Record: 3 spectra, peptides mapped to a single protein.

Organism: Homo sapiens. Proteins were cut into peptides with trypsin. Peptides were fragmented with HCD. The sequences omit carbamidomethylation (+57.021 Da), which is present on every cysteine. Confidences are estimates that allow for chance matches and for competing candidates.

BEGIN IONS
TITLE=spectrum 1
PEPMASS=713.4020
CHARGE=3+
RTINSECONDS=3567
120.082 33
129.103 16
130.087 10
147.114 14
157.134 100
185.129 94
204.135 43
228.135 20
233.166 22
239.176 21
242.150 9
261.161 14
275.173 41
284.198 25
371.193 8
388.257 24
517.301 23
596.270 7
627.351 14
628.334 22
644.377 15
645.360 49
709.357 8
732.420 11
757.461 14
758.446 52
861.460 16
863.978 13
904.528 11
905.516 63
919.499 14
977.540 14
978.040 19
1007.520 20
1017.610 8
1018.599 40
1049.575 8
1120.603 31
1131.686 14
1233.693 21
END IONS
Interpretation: ALVQTEDHLLLFLQQ[+0.9840]LAGK - high, 98%
Fragment annotation:
* 120.08 = imm. F
* 129.10 = y1-H2O
* 130.09 = y1-NH3
* 147.11 = y1
* 157.13 = a2
* 185.13 = b2
* 204.14 = y2
* 228.14 = internal-VQ
* 233.17 = internal-LF-CO
* 242.15 = internal-LQ
* 261.16 = internal-LF
* 275.17 = y3
* 284.20 = b3
* 371.19 = internal-LQQ[+0.9840]
* 388.26 = y4
* 517.30 = y5
* 628.33 = y6-NH3
* 645.36 = y6
* 758.45 = y7
* 863.98 = y15++
* 905.52 = y8
* 919.50 = y16-NH3++
* 977.54 = y17++
* 978.04 = y17++ M+1
* 1007.52 = b9
* 1018.60 = y9
* 1120.60 = b10
* 1131.69 = y10
* 1233.69 = b11

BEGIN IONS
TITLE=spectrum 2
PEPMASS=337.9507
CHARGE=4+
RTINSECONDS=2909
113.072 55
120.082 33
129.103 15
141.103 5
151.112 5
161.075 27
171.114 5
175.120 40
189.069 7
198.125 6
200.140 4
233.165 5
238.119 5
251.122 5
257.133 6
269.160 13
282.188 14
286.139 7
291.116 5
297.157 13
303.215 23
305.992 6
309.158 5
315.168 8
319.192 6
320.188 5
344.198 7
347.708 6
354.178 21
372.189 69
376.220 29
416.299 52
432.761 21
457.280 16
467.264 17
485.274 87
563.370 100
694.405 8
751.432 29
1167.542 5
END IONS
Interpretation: KADGLLGMFLKR - high, 99%
Fragment annotation:
* 120.08 = imm. F
* 161.08 = internal-GM-CO
* 171.11 = internal-GL
* 175.12 = y1
* 189.07 = internal-GM
* 200.14 = b2
* 282.19 = y4++
* 286.14 = internal-DGL
* 297.16 = b3-H2O
* 303.22 = y2
* 315.17 = b3
* 319.19 = b7-H2O++
* 347.71 = y5++
* 354.18 = b4-H2O
* 372.19 = b4
* 376.22 = y6++
* 416.30 = y3
* 432.76 = y7++
* 457.28 = a5
* 467.26 = b5-H2O
* 485.27 = b5
* 563.37 = y4
* 694.41 = y5
* 751.43 = y6

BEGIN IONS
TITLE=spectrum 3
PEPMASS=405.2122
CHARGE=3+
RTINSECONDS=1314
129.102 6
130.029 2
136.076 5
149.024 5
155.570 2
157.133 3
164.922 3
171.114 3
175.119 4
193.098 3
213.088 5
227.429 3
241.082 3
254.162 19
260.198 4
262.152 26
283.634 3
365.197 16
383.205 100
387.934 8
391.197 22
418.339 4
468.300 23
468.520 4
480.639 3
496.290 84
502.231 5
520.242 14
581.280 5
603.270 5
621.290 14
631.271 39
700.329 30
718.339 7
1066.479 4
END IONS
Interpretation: RPEIPTEQ[+0.9840]SR - high, 99%
Fragment annotation:
* 175.12 = y1
* 254.16 = b2
* 262.15 = y2
* 365.20 = b3-H2O
* 383.21 = b3
* 391.20 = y3
* 496.29 = b4
* 502.23 = y4-H2O
* 520.24 = y4
* 603.27 = y5-H2O
* 621.29 = y5
* 700.33 = y6-H2O
* 718.34 = y6

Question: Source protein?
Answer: ER membrane protein complex subunit 1 (EMC1, Q8N766).

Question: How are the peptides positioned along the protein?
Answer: ALVQTEDHLLLFLQQLAGK (421-439), KADGLLGMFLKR (476-487), RPEIPTEQSR (882-891).

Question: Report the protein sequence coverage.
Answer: Sequence coverage is 4% (41 of 993 residues).